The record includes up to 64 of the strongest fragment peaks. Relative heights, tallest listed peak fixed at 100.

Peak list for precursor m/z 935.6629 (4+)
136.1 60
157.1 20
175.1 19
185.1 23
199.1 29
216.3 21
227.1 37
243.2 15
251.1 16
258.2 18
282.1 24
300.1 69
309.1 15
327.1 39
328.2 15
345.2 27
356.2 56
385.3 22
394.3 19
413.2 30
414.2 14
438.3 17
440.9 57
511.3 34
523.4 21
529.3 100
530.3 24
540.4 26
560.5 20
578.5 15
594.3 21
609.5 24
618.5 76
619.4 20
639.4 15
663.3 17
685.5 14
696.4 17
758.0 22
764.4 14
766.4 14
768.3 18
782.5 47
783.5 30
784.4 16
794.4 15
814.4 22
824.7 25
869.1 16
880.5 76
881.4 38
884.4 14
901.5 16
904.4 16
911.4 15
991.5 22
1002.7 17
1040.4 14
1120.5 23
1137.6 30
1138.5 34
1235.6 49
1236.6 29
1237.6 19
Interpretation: no peptide assigned

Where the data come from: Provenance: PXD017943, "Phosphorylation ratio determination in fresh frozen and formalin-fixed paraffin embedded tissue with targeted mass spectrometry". Organism: Homo sapiens. Recorded for this sample: material: fresh frozen brain tissue; clinical group: normal brain. Data acquired on Orbitrap Fusion Lumos. Fragment tolerance: 0.5 m/z.